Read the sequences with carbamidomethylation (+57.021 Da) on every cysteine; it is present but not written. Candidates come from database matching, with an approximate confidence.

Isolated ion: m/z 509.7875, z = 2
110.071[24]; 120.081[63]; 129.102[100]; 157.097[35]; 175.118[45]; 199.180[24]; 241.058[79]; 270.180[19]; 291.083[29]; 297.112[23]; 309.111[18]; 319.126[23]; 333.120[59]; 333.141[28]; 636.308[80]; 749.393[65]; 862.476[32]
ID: GVILNAFER, probability 99%
Mods: none
Calculated monoisotopic mass: 1017.5607 Da
Precursor error: -0.3 ppm
Explained intensity: 59%
Protein match: Meprin A subunit beta (Mep1b, P28826)
Taxon: Rattus norvegicus
Fragment annotation:
* 175.118 = y_1
* 636.308 = y_5
* 749.393 = y_6
* 862.476 = y_7
* 157.097 = b_2
* 270.180 = b_3
* 129.102 = a_2
* 120.081 = imm(F)

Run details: Sample organism: Rattus norvegicus. Recorded for this sample: method: nanoLC-MS/MS, data-dependent acquisition, label-free. Cleaved with trypsin.